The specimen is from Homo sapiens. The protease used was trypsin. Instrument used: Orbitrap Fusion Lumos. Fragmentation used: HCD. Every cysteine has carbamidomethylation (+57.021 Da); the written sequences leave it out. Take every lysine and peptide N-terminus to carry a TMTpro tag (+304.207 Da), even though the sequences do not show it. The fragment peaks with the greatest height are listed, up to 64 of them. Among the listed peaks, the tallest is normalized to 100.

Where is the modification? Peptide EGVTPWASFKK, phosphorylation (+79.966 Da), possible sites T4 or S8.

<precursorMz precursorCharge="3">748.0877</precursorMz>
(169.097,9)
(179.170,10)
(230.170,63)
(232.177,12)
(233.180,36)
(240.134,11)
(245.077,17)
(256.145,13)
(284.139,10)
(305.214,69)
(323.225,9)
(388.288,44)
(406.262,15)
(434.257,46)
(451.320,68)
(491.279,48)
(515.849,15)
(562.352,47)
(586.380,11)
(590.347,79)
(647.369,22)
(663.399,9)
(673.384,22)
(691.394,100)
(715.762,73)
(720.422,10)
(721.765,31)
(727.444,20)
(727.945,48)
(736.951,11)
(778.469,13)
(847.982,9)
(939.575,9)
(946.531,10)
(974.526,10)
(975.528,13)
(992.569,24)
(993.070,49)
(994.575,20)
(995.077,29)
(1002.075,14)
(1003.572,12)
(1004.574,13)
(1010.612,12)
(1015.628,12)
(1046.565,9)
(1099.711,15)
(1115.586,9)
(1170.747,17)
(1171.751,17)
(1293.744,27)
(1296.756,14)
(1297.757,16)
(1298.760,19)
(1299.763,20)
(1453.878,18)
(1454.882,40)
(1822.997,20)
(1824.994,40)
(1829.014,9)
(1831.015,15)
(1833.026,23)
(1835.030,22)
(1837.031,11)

The observation of b4 at 691.394 and b6 at 974.526 is consistent with S8 and inconsistent with T4. The peptide is EGVTPWAS(ph)FKK, with the modification on S8.

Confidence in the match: 99%
What each peak is: 305.214 (tag ion), 406.262 (a1), 434.257 (b1), 451.320 (y1), 491.279 (b2), 515.849 (y3++), 562.352 (a3), 590.347 (b3), 663.399 (a4), 673.384 (b4-H2O), 691.394 (b4), 727.444 (y7-H3PO4++), 946.531 (a6), 974.526 (b6), 1099.711 (y4-H3PO4), 1170.747 (y5-H3PO4), 1171.751 (y5-H3PO4 13C), 1453.878 (y7-H3PO4)